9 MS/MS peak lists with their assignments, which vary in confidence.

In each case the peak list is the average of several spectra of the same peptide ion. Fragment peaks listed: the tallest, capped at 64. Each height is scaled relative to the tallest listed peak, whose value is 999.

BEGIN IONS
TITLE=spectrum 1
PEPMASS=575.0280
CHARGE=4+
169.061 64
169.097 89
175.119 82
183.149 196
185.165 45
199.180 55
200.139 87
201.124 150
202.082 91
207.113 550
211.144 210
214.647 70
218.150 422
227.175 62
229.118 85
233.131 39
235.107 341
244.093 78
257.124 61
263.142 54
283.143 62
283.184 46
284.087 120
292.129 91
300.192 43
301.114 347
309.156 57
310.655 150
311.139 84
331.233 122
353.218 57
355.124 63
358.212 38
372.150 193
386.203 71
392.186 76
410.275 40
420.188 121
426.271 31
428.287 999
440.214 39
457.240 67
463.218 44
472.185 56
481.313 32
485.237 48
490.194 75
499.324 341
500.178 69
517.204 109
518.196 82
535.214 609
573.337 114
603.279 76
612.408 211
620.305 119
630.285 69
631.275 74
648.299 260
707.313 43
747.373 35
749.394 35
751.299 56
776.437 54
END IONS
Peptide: YAGQDIVSNASCTTNC[Carbamidomethyl]LAPLAK
Estimated confidence: confident
Other possibilities: none found
Calculated monoisotopic mass: 2296.0828 Da; Matched intensity: 76%; Bonds covered: 11 of 21
Peak identities:
- 169.10: int(AP)
- 183.15: int(PL-CO)
- 200.14: y2-H2O
- 201.12: y2-NH3
- 202.08: int(SN)
- 207.11: a2
- 211.14: int(PL)
- 214.65: y4++
- 218.15: y2
- 229.12: int(DI)
- 235.11: b2
- 244.09: int(QD)
- 257.12: int(AGQ)
- 292.13: b3
- 300.19: int(IVS)
- 301.11: int(GQD)
- 331.23: y3
- 353.22: int(APLA)
- 372.15: int(AGQD)
- 392.19: a4
- 410.28: y4-H2O
- 420.19: b4
- 428.29: y4
- 499.32: y5
- 517.20: b5-H2O
- 535.21: b5
- 612.41: y6
- 620.31: a6
- 630.29: b6-H2O
- 631.28: b6-NH3
- 648.30: b6
- 747.37: b7

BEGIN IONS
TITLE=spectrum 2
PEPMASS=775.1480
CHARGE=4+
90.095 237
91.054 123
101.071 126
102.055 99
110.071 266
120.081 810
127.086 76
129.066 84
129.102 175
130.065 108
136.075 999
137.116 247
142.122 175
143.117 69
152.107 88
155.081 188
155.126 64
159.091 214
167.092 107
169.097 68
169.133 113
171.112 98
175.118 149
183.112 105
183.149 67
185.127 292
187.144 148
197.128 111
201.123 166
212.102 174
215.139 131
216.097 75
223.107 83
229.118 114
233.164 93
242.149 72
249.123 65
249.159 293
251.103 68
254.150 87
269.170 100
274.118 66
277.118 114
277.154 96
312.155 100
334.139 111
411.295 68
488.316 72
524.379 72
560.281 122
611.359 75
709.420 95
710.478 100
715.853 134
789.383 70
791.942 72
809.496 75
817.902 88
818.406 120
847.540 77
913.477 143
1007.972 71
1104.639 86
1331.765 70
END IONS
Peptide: LTNGFEVTSYIGGEGHNLQEH[Carbamidomethyl]SVILIR[Carbamidomethyl]
Estimated confidence: unlikely
Other possibilities: LTNGFEVTSYIGGEGH[Carbamidomethyl]NLQEHSVILIR[Carbamidomethyl] (unlikely); LTNGFE[Carbamidomethyl]VTSYIGGEGHNLQEHSVILIR[Carbamidomethyl] (unlikely)
Localization is not certain.
Peak identities (first sequence):
- 101.07: Q immonium
- 102.06: E immonium
- 110.07: H immonium
- 120.08: F immonium
- 136.08: Y immonium
- 187.14: a2
- 197.13: b2-H2O
- 215.14: b2
- 312.16: b3-NH3
- 334.14: int(GFE)
- 709.42: y11-H2O++

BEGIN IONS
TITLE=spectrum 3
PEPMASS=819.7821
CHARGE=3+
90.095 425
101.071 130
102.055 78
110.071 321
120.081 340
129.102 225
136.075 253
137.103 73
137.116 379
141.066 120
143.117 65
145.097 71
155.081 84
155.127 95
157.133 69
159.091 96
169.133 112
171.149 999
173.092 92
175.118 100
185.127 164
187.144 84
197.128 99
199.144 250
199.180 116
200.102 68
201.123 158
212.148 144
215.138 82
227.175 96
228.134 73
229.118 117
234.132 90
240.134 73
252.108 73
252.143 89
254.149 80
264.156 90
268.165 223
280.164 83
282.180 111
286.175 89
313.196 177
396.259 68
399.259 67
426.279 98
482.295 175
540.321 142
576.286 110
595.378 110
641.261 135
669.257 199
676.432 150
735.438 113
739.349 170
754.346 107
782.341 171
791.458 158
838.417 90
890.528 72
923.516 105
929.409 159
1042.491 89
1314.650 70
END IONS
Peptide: VVSGGTDNHLFLVDLVDK[Label:13C(6)15N(2)]NLTGK[Label:13C(6)15N(2)]
Estimated confidence: probable
Other possibilities: none found
Calculated monoisotopic mass: 2456.3246 Da; Matched intensity: 39%; Bonds covered: 10 of 22
Peak identities:
- 110.07: H immonium
- 120.08: F immonium
- 137.12: y1-H2O
- 155.13: y1
- 171.15: a2
- 199.14: b2
- 212.15: y2
- 268.17: b3-H2O
- 286.18: b3
- 313.20: y3
- 426.28: y4
- 540.32: y5
- 676.43: y6
- 791.46: y7
- 890.53: y8

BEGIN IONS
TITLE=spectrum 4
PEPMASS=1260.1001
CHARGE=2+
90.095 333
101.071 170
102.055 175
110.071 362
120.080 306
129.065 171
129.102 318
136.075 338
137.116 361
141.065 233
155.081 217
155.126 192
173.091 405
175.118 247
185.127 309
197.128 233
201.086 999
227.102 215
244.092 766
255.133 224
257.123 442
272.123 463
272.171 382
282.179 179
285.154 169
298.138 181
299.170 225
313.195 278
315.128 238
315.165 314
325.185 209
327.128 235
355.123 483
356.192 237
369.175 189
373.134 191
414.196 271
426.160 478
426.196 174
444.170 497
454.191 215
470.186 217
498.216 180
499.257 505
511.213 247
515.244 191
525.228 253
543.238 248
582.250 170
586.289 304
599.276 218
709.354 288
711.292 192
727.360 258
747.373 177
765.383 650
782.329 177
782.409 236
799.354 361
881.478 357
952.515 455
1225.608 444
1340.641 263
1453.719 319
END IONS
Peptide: AEAGDVANAILDGTDAVM[Carbamidomethyl]LSGE[Carbamidomethyl]SAK
Estimated confidence: unlikely
Other possibilities: AEAGDVANAILDGTD[Carbamidomethyl]AVM[Carbamidomethyl]LSGESAK (unlikely); AEAGDVANAILD[Carbamidomethyl]GTDAVM[Carbamidomethyl]LSGESAK (unlikely)
Localization is not certain.
Peak identities (first sequence):
- 102.06: E immonium
- 129.10: y1-H2O
- 173.09: a2
- 201.09: b2
- 244.09: int(AGD)
- 257.12: int(ANA)
- 272.12: b3
- 285.15: int(VAN)
- 299.17: int(NAI)
- 356.19: int(VANA)
- 373.13: int(EAGD)
- 426.16: b5-H2O
- 444.17: b5
- 515.24: a6
- 525.23: b6-H2O
- 543.24: b6
- 711.29: b8-NH3
- 782.33: b9-NH3
- 799.35: b9

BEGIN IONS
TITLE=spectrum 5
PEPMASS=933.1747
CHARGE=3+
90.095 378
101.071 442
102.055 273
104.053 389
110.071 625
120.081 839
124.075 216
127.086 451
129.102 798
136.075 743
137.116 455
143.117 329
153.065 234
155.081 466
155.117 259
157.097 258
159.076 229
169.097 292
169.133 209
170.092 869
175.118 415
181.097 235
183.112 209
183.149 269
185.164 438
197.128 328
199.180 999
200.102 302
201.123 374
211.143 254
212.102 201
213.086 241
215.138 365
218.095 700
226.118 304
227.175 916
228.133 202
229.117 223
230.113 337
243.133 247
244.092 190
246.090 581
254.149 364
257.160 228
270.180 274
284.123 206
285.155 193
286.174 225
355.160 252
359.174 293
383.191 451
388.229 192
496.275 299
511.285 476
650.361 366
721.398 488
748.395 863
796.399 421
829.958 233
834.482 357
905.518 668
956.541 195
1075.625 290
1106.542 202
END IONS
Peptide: GVLKPGVE[Carboxy]LVEPTSGNTGIALAYVAAAR
Estimated confidence: possible
Other possibilities: GVLKPGVELVE[Carboxy]PTSGNTGIALAYVAAAR (possible)
Localization is not certain.
Peak identities (first sequence):
- 102.06: E immonium
- 129.10: a2
- 136.08: Y immonium
- 157.10: b2
- 175.12: y1
- 270.18: b3
- 388.23: y4
- 650.36: y6
- 721.40: y7
- 834.48: y8
- 905.52: y9
- 1075.63: y11

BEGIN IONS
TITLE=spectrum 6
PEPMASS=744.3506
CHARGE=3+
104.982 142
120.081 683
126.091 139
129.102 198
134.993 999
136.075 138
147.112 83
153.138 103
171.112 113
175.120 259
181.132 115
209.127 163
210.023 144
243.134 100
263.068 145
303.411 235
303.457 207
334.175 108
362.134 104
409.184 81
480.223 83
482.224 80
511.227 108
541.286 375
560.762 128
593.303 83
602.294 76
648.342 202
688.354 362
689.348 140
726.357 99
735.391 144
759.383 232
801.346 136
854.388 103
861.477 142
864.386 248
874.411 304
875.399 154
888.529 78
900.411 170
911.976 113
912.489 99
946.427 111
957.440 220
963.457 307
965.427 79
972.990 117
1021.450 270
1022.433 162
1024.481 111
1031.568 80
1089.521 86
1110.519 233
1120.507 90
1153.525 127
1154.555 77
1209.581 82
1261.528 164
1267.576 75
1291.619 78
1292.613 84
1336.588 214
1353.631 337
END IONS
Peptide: KY[Carbamyl]AALC[Carbamidomethyl]DVFVM[Oxidation]DAFGTAHR
Estimated confidence: probable
Other possibilities: none found
Calculated monoisotopic mass: 2230.0299 Da; Matched intensity: 33%; Bonds covered: 8 of 18
Peak identities:
- 120.08: F immonium
- 136.08: Y immonium
- 175.12: y1
- 362.13: int(VM[Oxidation]D)
- 511.23: y9++
- 541.29: y5
- 560.76: y10++
- 688.35: y6
- 689.35: y6 M+1
- 759.38: y7
- 874.41: y8
- 946.43: b8-H2O
- 957.44: y9-CH4SO
- 1021.45: y9
- 1120.51: y10
- 1267.58: y11

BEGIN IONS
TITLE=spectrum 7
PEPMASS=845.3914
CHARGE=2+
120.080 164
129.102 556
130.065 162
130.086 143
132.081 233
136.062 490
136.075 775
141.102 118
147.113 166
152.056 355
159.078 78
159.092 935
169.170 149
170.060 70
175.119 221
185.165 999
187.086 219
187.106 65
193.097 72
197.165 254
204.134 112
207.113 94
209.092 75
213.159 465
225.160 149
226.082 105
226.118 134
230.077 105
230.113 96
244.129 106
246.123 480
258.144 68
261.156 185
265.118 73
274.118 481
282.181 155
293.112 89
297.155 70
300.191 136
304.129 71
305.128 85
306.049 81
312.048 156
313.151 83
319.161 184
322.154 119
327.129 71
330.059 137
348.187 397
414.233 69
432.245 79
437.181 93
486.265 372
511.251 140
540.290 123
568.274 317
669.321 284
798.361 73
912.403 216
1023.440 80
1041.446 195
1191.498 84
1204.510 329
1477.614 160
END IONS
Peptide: LVSWYD[Methyl]NETGYSNK
Estimated confidence: confident
Other possibilities: none found
Calculated monoisotopic mass: 1688.7682 Da; Matched intensity: 64%; Bonds covered: 12 of 13
Peak identities:
- 129.10: y1-H2O
- 130.09: y1-NH3
- 136.08: Y immonium
- 147.11: y1
- 159.08: int(TG)
- 159.09: W immonium
- 185.17: a2
- 187.11: int(VS)
- 213.16: b2
- 244.13: y2-NH3
- 246.12: int(SW-CO)
- 261.16: y2
- 265.12: int(YD[Methyl]-CO)
- 274.12: int(SW)
- 282.18: b3-H2O
- 293.11: int(YD[Methyl])
- 300.19: b3
- 348.19: y3
- 437.18: int(SWY)
- 486.27: b4
- 511.25: y4
- 568.27: y5
- 669.32: y6
- 798.36: y7
- 912.40: y8
- 1023.44: y9-H2O
- 1041.45: y9
- 1204.51: y10
- 1477.61: y12

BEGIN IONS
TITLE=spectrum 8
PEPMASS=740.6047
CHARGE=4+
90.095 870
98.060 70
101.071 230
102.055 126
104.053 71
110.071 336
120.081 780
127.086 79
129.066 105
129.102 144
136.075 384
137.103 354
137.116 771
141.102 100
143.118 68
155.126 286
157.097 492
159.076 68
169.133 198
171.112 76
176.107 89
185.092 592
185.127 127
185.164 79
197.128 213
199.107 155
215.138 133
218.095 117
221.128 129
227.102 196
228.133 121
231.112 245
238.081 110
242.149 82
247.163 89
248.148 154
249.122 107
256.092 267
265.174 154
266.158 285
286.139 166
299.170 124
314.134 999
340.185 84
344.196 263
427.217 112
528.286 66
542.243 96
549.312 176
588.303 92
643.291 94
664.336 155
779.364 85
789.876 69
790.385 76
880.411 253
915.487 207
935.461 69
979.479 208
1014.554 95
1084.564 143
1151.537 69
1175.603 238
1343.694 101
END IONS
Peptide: VGDK[Label:13C(6)15N(2)]DTGPNTGGMGAYSPAPVVTDDVHQR[Label:13C(6)15N(4)]
Estimated confidence: probable
Other possibilities: none found
Calculated monoisotopic mass: 2958.3897 Da; Matched intensity: 24%; Bonds covered: 9 of 28
Peak identities:
- 101.07: Q immonium
- 104.05: M immonium
- 110.07: H immonium
- 129.10: a2
- 136.08: Y immonium
- 157.10: b2
- 185.13: y1
- 549.31: y4
- 588.30: y10++
- 664.34: y5
- 779.36: y6
- 880.41: y7
- 979.48: y8
- 1175.60: y10
- 1343.69: y12

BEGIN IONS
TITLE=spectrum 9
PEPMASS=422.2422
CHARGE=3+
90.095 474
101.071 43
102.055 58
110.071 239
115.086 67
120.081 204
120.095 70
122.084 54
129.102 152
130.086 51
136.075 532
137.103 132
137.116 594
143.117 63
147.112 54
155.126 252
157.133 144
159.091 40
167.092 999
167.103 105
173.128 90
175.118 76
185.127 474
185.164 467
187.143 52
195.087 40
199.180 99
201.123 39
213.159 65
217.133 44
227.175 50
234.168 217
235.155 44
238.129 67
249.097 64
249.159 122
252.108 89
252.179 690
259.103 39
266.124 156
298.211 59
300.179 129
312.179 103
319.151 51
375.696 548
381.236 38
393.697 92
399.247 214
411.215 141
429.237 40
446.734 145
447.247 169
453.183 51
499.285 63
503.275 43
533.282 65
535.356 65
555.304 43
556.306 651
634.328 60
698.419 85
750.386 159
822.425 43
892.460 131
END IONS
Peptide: VIIAAH[Carbamidomethyl]GNSLR[Carbamidomethyl]
Estimated confidence: possible
Other possibilities: none found
Peak identities:
- 110.07: H immonium
- 185.16: a2
- 213.16: b2

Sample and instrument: This sample is of Escherichia coli origin. The method of fragmentation was HCD.